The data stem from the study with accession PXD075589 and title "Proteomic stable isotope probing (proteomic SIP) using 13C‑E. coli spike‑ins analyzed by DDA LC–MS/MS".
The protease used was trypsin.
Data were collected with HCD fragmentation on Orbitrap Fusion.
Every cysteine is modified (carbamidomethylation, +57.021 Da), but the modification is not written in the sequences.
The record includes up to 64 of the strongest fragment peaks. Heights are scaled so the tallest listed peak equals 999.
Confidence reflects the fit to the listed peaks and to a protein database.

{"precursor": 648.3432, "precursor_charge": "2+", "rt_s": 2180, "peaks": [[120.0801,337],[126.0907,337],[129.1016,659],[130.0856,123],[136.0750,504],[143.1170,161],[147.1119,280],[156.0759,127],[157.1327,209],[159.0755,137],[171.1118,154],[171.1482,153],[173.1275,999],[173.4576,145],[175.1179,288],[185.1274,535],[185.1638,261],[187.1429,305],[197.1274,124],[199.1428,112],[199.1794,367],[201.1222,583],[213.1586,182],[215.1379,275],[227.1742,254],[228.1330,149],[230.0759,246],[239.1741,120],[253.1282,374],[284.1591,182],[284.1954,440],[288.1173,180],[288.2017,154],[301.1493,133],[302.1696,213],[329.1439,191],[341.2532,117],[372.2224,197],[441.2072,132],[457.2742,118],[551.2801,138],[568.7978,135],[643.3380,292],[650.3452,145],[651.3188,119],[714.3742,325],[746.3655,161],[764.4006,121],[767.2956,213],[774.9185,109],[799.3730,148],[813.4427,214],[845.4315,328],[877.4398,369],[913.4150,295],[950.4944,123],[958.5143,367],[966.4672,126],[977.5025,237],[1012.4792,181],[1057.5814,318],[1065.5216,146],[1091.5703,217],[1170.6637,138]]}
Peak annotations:
y1	156.08
y2	253.13
y4	441.21
y8	799.37
y9	913.42
y10	1012.48
b2	185.13
b3	284.20
a2	157.13
Assignment: LAVVNGAMVSTPH
Reliability: confident, 99%
Chemical formula: C56H94N16O17S | Monoisotopic mass: 1294.6704 Da | Explained intensity: 16% | Backbone bonds with an ion: 7 of 12 | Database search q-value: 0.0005 | Cleavage: one end was not made by the enzyme | Order not shown by the fragments: L1-A2, G6-V9, S10-T11